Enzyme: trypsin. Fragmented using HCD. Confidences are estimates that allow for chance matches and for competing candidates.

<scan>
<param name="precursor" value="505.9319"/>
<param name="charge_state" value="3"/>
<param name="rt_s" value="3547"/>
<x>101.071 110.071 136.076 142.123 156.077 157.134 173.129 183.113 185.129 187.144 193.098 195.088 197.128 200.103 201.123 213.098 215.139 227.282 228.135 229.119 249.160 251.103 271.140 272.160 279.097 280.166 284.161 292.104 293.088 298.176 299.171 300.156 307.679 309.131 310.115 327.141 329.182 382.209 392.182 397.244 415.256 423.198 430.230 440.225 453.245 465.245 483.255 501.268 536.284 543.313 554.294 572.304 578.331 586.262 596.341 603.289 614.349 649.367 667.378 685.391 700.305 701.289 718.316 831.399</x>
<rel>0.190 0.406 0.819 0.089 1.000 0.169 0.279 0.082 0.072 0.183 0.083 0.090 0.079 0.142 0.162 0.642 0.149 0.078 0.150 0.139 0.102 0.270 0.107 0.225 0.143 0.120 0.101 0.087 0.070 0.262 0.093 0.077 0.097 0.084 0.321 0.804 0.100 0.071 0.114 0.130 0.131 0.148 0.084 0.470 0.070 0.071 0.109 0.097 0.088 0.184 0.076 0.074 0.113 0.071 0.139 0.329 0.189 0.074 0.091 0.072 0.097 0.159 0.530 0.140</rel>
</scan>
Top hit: ITTVQAAIDYINGH
Certainty: very strong
Alternatives: none
Molecular formula: C67H106N18O22 | Calculated mass: 1514.7729 Da | Mass error: +0.6 ppm | Matched intensity: 84% | Cleavages seen: 11 of 13 | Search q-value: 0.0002 | Specificity: one end was not made by the enzyme | Order taken from the database: I1-T2, T3-V4
Peaks accounted for: 101.071 -> imm Q | 110.071 -> imm H | 136.076 -> imm Y | 156.077 -> y1 | 157.134 -> int(AI-CO) | 173.129 -> int(TV-CO) | 183.113 -> int(TV-H2O) | 185.129 -> int(AI) | 187.144 -> a2 | 195.088 -> y2-H2O | 197.128 -> b2-H2O | 200.103 -> int(QA) | 201.123 -> int(TV) | 213.098 -> y2 | 215.139 -> b2 | 228.135 -> int(VQ) | 229.119 -> int(ID) | 251.103 -> int(DY-CO) | 271.140 -> int(QAA) | 279.097 -> int(DY) | 298.176 -> b3-H2O | 299.171 -> int(VQA) | 300.156 -> int(AID) | 309.131 -> y3-H2O | 310.115 -> y3-NH3 | 327.141 -> y3 | 329.182 -> int(TVQ) | 392.182 -> int(IDY) | 397.244 -> b4-H2O | 415.256 -> b4 | 423.198 -> y4-NH3 | 430.230 -> int(TTVQ) | 440.225 -> y4 | 543.313 -> b5 | 586.262 -> y5-NH3 | 596.341 -> b6-H2O | 603.289 -> y5 | 614.349 -> b6 | 667.378 -> b7-H2O | 685.391 -> b7 | 700.305 -> y6-H2O | 701.289 -> y6-NH3 | 718.316 -> y6 | 831.399 -> y7